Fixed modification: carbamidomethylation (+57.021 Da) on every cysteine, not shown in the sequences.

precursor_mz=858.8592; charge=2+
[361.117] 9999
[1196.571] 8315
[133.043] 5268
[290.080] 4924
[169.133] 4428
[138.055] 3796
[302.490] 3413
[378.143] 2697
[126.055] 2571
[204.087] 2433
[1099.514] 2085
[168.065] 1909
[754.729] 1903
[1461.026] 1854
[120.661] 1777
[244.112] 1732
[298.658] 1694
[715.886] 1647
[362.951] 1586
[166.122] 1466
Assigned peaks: [(1099.514, "y11"), (1196.571, "y12 +P"), (290.080, "b2 +CE"), (361.117, "b3 +A"), (133.043, "a1")]
Ranked matches: {"CEACPPGYSGPTHQGV": "90%"}
Molecular formula: C71H105N21O25S2
Monoisotopic mass: 1715.7032 Da
Backbone bonds with an ion: 4 of 15
From protein: Cartilage oligomeric matrix protein (COMP, P49747)
Protein positions: 151-166
Measured neutral mass: 1715.704 Da
Specificity: one end was not made by the enzyme
Stretches of unproven order: C1-E2, P6-V16

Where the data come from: Sample species: Homo sapiens. Tendon biopsies from patients with acute Achilles tendon rupture taken during surgical repair were profiled by label-free proteomics to find proteins prognostic of good versus poor 1-year patient-reported and functional outcome. The candidate eEF2 was then studied by gene silencing in fibroblasts. Sample conditions: material: Achilles tendon biopsy; clinical group: acute Achilles tendon rupture; method: C18 nanoLC, Q Exactive HF, data-dependent HCD. Digestion enzyme: trypsin. MS/MS fragmentation: HCD.